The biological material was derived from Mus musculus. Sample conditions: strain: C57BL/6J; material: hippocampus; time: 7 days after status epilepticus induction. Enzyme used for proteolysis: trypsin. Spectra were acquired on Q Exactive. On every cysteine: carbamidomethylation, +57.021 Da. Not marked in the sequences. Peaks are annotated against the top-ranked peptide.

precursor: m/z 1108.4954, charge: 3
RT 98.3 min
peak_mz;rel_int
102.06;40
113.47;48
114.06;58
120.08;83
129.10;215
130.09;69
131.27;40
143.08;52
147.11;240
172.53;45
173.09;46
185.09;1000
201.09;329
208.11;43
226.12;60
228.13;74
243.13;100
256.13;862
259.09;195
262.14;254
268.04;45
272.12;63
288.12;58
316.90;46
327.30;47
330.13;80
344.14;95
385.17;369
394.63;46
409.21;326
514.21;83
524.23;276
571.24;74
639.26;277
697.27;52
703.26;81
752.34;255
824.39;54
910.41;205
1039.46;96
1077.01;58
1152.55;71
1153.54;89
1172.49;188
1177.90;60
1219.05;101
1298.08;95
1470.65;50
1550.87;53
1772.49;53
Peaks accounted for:
ion	m/z
Imm-E	102.06
b1	114.06
Imm-F	120.08
y1-18	129.10
y1-17	130.09
int AA	143.08
y1	147.11
int AE-28	173.09
b2	185.09
int AE	201.09
a3	228.13
int EL	243.13
b3	256.13
int EE	259.09
y2	262.14
int AAE	272.12
int ESA	288.12
int AEE	330.13
int VED	344.14
b4	385.17
y3	409.21
b5	514.21
y4	524.23
b6	571.24
y5	639.26
y6	752.34
y8	910.41
y9	1039.46
y10	1152.55
y10 M+1	1153.54
b12	1172.49
y21^2	1219.05
Sequences that fit:
1) [+42.0106]-AAAEEGCGVGVEDDRELEELLESALDDFDK [firm, 99%]
PTMs: acetylation on the N-terminus | Calculated mass: 3322.4671 Da | Cleavages seen: 17 of 29 | Precursor neutral mass: 3322.464 Da | Order taken from the database: C7-V9, G10-E12, D13-L20, S23-A24